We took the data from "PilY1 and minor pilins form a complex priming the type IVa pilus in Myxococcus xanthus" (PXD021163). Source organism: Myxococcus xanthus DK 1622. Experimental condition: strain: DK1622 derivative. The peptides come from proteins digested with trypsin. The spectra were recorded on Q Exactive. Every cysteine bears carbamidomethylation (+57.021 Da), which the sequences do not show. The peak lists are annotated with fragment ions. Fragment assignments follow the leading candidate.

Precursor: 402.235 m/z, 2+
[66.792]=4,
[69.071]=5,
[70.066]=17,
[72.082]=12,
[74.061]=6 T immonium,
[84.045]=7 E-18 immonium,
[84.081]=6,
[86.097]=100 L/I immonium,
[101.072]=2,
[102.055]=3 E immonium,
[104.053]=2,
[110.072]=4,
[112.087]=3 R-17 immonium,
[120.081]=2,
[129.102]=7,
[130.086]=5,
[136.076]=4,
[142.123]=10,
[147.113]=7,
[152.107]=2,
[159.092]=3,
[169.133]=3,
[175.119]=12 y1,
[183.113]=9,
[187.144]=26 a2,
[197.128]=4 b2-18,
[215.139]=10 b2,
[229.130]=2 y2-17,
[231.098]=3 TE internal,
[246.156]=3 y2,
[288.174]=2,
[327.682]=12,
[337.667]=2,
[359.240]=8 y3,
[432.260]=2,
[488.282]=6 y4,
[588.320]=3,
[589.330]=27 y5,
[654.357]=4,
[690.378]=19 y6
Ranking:
1) ITTELAR, probability 99%
PTMs: none; Chemical formula: C34H62N10O12; Explained intensity: 65%; Cleavages seen: 6 of 6; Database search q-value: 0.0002; Species: Myxococcus xanthus; Order taken from the database: none